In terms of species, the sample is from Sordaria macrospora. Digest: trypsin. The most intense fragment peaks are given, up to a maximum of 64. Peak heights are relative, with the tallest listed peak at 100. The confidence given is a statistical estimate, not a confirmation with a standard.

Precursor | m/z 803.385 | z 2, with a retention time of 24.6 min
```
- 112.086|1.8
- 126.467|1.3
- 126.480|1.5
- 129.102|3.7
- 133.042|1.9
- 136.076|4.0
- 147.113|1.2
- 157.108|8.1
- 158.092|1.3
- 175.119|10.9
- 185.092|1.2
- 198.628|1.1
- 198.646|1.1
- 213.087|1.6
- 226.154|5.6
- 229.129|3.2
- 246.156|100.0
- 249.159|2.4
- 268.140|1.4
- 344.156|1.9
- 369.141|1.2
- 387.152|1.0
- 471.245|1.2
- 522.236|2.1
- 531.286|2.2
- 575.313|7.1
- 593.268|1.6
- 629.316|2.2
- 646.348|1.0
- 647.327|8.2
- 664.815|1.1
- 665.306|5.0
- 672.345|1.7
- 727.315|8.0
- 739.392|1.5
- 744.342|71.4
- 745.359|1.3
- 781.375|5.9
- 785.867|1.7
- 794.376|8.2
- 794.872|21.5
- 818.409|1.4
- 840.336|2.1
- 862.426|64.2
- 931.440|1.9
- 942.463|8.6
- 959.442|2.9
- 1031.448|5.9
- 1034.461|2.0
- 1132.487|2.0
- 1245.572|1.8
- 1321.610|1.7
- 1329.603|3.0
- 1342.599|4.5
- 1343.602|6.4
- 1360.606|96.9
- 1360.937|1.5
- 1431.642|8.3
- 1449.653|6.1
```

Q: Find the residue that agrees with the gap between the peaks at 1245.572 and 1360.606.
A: The gap is 115.034, which matches aspartate (D), residue mass 115.027.

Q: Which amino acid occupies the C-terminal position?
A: Arginine, R.

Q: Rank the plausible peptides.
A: RQWTGN[+0.9840]GTETLDAR
Probability correct: 0.99

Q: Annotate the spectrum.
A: immonium R-NH3 (112.086), y(1)-H2O (157.108), y(1)-NH3 (158.092), y(1) (175.119), y(2)-NH3 (229.129), y(2) (246.156), b(2)-NH3 (268.140), y(3)-NH3 (344.156), b(3) (471.245), y(5) (575.313), b(5) (629.316), b(6)-NH3 (727.315), b(6) (744.342), precursor-H2O^2 (794.376), precursor-NH3^2 (794.872), y(8) (862.426), y(9)-H2O (959.442), b(9) (1031.448), y(10) (1034.461), b(10) (1132.487), b(11) (1245.572), y(12) (1321.610), b(12)-H2O (1342.599), b(12)-NH3 (1343.602), b(12) (1360.606), b(13) (1431.642), y(13) (1449.653)

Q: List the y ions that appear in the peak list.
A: y1, y2, y5, y8, y10, y12 and y13.